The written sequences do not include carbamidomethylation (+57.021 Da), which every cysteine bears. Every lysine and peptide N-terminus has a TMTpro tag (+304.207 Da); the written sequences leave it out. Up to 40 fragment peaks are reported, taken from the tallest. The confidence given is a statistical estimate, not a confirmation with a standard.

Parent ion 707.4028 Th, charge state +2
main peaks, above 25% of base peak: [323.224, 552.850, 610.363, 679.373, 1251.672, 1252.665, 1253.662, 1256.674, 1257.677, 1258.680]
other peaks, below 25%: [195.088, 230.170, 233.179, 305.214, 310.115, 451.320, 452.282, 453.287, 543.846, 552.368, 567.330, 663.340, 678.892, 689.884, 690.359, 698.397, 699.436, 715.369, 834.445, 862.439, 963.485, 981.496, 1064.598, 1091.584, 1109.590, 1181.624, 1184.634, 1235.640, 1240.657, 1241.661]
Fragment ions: -
Putative peptide: unassigned

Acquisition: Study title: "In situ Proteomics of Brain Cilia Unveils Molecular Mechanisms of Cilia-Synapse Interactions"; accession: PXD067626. Species sampled: Mus musculus. Sample conditions: extract: streptavidin-enriched biotinylated proteins; fraction: fraction 9. enzyme=trypsin. MS/MS fragmentation: HCD.